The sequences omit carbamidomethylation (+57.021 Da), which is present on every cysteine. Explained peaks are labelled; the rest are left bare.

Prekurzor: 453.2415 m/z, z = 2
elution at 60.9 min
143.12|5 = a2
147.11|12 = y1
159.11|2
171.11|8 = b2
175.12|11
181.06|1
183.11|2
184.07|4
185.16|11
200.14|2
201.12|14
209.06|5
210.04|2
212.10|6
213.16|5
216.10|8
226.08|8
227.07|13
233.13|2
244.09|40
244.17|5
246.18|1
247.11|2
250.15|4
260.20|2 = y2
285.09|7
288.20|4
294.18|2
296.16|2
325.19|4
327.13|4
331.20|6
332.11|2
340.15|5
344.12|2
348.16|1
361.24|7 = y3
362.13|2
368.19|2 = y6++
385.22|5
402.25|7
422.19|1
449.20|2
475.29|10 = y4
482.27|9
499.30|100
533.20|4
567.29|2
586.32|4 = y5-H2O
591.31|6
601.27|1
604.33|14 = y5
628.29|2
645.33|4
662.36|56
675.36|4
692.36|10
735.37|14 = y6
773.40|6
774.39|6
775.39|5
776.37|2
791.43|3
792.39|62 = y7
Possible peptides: {"LGMENTLK": 0.99}
Chemical formula: C38H68N10O13S
Mass error: -0.4 ppm
Protein match: Putative Flp pilus-assembly TadG-like N-terminal domain-containing protein (Bd0148, Q6MRD9)
Organism: Bdellovibrio bacteriovorus
Residues whose order the peaks leave open: none
Another precursor seems to contribute: LVTPYSPK/2 at m/z 452.76, with b2 213.16, y2 244.17, y3 331.20, y5 591.31, y6 692.36, y7 791.43

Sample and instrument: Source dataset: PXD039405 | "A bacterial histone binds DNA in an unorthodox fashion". Sample conditions: organism: Bdellovibrio bacteriovorus; material: cells; extract: whole cell extract; method: Q Exactive, HCD, 120 min gradient. The digestion used trypsin. The data were collected using HCD fragmentation.